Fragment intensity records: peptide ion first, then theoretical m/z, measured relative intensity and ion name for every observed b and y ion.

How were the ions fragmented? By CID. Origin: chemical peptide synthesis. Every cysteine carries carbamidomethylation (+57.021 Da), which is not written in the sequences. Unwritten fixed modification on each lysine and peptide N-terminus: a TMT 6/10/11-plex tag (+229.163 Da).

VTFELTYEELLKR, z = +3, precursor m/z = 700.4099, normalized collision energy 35
323.2341	1	y3^2
329.2386	13	b1
379.7761	31	y4^2
430.2863	8	b2
444.2974	39	y5^2
508.8187	4	y6^2
532.3768	6	y2
577.3547	9	b3
590.3504	9	y7^2
640.8742	11	y8^2
645.4609	6	y3
706.3973	23	b4
758.5450	7	y4
761.9376	7	y10^2
819.4814	21	b5
835.4717	20	y11^2
885.9956	100	y12^2
887.5876	17	y5
920.5291	23	b6
963.0554	54	b12^2
1016.6302	7	y6
1083.5924	6	b7
1179.6935	8	y7
1212.6350	16	b8
1280.7412	6	y8
1341.6776	12	b9
1393.8252	3	y9
1454.7616	4	b10
1522.8678	2	y10
1567.8457	3	b11
1770.9839	2	y12

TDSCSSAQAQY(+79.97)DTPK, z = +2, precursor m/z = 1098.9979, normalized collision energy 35
331.2179	3	b1
376.2757	37	y1
446.2448	61	b2
473.3285	59	y2
533.2769	5	b3
574.3762	100	y3
689.4031	7	y4
693.3075	8	b4
752.8478	3	y11^2
780.3395	11	b5
867.3716	8	b6
876.3791	2	y13^2
932.4328	10	y5
933.8926	8	y14^2
938.4087	21	b7
1060.4913	19	y6
1066.4673	44	b8
1131.5284	20	y7
1137.5044	11	b9
1265.5630	9	b10
1330.6241	5	y9
1417.6562	5	y10
1504.6882	3	y11
1508.5927	6	b11
1623.6195	30	b12
1664.7189	2	y12
1724.6672	4	b13
1751.7509	11	y13

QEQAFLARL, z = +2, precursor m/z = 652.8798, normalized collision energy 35
288.2030	4	y2
358.2288	33	b1
359.2401	11	y3
472.3242	15	y4
487.2714	63	b2
587.3325	100	b8^2
615.3300	36	b3
619.3926	15	y5
686.3671	74	b4
690.4297	21	y6
818.4883	66	y7
833.4355	99	b5
946.5195	58	b6
947.5309	77	y8
1017.5566	41	b7

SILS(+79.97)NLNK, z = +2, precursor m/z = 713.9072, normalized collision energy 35
317.2022	22	b1
359.2265	7	y4^2
376.2757	100	y1
430.2863	56	b2
442.7256	10	y5^2
490.3187	54	y2
499.2677	39	y6^2
543.3704	53	b3
555.8097	6	y7^2
603.4027	87	y3
717.4457	8	y4
824.4117	17	b5
884.4440	21	y5
937.4957	22	b6
997.5281	10	y6
1051.5387	27	b7
1110.6122	10	y7